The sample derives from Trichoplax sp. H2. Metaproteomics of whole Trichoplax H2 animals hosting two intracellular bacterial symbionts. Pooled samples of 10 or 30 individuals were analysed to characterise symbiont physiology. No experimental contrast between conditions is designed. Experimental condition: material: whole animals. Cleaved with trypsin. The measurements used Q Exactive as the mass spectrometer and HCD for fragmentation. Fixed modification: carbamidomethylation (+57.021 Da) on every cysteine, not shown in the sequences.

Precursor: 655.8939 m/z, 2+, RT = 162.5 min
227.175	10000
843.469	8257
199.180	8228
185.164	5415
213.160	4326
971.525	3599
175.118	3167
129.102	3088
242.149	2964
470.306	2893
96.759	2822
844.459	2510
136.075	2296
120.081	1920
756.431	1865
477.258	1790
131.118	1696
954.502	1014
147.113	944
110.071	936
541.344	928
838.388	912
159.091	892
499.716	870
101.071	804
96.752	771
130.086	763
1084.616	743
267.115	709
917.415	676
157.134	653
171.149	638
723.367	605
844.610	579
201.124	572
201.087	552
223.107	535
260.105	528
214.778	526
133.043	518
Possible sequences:
1. ILLQSNTAPVVR (confidence 99%)
Matched intensity: 55%; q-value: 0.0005; From protein: Centrosomal protein of 57 kDa (TRIADDRAFT_56621, B3RYN7); Location: 238-249
Peak assignments: {"Q immonium": 101.07, "y1": 175.12, "a2": 199.18, "b2": 227.18, "internal-LQ": 242.15, "y4": 470.31, "y9-H2O++": 477.26, "y5": 541.34, "y7": 756.43, "y8": 843.47, "y9-NH3": 954.50, "y9": 971.53, "y10": 1084.62}